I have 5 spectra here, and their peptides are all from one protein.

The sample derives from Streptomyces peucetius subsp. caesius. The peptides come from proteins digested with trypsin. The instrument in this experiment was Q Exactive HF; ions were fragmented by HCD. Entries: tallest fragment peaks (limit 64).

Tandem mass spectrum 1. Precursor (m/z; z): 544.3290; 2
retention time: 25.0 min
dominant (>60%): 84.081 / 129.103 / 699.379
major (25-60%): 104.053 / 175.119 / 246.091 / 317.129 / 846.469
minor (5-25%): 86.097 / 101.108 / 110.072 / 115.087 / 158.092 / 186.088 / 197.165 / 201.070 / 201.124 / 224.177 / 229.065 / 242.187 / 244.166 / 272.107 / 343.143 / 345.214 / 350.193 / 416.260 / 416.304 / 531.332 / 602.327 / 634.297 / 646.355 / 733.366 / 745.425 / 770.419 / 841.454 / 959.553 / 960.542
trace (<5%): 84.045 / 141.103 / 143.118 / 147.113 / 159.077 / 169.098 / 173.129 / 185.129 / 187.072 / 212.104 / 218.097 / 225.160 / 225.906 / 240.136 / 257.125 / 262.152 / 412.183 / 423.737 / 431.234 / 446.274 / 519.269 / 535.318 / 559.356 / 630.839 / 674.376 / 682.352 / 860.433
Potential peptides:
1. KLTVDDLKR [near certain]
Fragment ions:
ion	m/z
Imm-K-NH3	84.081
y7	846.469
y1	175.119
Imm-L/I	86.097
y8	959.553
y5	646.355
y6	745.425
b2	242.187
y4	531.332
y3	416.304
a1	101.108
y1-NH3	158.092
b2-H2O	224.177
precursor-H2O 2+	535.318
b2-NH3	225.160
y7 2+	423.737

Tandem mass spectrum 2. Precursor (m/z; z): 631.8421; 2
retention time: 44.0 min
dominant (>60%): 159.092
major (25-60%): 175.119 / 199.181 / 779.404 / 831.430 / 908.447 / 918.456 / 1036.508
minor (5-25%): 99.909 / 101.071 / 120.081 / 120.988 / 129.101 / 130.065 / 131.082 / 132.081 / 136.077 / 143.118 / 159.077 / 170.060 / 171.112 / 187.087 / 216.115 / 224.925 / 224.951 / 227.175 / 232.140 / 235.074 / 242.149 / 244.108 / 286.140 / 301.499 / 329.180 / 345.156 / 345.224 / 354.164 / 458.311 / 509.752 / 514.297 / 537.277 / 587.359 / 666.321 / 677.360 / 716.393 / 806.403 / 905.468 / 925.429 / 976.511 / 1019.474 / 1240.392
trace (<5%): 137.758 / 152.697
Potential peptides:
1. IIQELESQFR [near certain]
Fragment ions:
ion	m/z
a2	199.181
y6	779.404
y7	908.447
y8	1036.508
y1	175.119
y5	666.321
y4	537.277
Imm-Q	101.071
b2	227.175
y8-H2O 2+	509.752
y8-NH3	1019.474
Imm-F	120.081
Probable second peptide in the scan: TGWSDEEILGR/2 at m/z 631.81, with b2 159.077, y2 232.140, b3 345.156, y3 345.224, y4 458.311, y6 716.393, y8 918.456

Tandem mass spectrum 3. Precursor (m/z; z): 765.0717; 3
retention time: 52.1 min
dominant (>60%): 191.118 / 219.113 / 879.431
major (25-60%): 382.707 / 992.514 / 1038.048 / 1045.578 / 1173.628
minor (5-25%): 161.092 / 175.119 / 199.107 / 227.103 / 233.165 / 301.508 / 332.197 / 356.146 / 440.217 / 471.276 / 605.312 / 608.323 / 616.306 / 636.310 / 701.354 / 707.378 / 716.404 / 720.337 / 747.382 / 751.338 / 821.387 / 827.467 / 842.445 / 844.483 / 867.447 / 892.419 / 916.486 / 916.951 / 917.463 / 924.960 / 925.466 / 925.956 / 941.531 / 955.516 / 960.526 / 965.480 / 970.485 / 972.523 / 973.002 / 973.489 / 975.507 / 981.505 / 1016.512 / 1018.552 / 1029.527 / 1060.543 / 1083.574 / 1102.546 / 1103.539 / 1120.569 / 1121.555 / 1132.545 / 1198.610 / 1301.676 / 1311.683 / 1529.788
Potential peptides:
1. AFLLDRLSEQQLDGFRQEK [near certain]
Fragment ions:
ion	m/z
a2	191.118
b2	219.113
y7	879.431
y6 2+	382.707
y8	992.514
y17 2+	1038.048
b10	1173.628
b9	1045.578
b3	332.197
y16 2+	981.505
b11	1301.676
y9	1120.569
y17-NH3 2+	1029.527
y16-NH3 2+	973.002
y15 2+ iso1	925.466
b13	1529.788
b6	716.404
y9-NH3	1103.539
y5	707.378
y6-NH3	747.382
b15 2+	867.447
y15 2+	924.960
y7 2+	440.217
y10-NH3 2+	616.306
y9-H2O	1102.546

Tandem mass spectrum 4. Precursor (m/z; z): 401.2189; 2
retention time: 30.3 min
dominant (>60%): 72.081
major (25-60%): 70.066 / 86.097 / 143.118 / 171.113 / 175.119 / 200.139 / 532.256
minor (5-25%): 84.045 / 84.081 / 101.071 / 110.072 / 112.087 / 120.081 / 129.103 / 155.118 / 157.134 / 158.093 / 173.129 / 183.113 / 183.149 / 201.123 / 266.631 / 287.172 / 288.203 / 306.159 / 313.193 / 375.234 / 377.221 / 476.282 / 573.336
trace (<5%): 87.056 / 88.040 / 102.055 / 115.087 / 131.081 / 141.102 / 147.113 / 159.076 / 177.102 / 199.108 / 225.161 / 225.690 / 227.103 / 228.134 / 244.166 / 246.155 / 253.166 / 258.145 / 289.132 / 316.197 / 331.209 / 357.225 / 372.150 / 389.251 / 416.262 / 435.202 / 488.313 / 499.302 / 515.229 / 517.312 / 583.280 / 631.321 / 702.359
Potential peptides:
1. VAVPEMR [near certain]
Fragment ions:
ion	m/z
Imm-V	72.081
Imm-P	70.066
b2	171.113
a2	143.118
y4	532.256
y1	175.119
y2	306.159
y4 2+	266.631
Imm-E-H2O	84.045
y1-NH3	158.093
Imm-R-NH3	112.087
internal-PE	227.103
Imm-E	102.055
y3	435.202
internal-PE-CO	199.108
y6	702.359
y5	631.321
y4-NH3	515.229
y2-NH3	289.132

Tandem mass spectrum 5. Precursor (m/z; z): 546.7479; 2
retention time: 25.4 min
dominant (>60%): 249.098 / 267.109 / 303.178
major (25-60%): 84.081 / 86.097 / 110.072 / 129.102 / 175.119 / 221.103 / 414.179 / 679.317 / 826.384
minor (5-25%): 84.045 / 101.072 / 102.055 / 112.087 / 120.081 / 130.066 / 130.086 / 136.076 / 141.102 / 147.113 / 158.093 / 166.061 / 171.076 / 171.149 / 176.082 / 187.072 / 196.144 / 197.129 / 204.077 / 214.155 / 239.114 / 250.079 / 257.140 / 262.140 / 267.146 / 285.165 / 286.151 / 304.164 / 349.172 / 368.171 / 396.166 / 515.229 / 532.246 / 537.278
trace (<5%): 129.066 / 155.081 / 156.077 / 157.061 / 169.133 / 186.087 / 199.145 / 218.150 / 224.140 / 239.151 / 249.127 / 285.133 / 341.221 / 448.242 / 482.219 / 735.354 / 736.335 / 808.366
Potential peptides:
1. EHFFGGDQR [near certain]
Fragment ions:
ion	m/z
y2	303.178
b2-H2O	249.098
b2	267.109
y7	826.384
y6	679.317
y1	175.119
Imm-H	110.072
b3	414.179
y5	532.246
b3-H2O	396.166
Imm-E-H2O	84.045
Imm-Q	101.072
Imm-F	120.081
y1-NH3	158.093
a1	102.055
a2	239.114
y2-NH3	286.151
Imm-R-NH3	112.087
y2-H2O	285.165
internal-HF-CO	257.140
internal-HF	285.133

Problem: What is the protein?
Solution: Pyruvate dehydrogenase E1 component (aceE, A0ABY6I4J5).

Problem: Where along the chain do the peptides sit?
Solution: VAVPEMR (62-68), AFLLDRLSEQQLDGFRQEK (164-182), IIQELESQFR (289-298), EHFFGGDQR (350-358), KLTVDDLKR (426-434).

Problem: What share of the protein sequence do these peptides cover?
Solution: Sequence coverage is 6% (54 of 910 residues).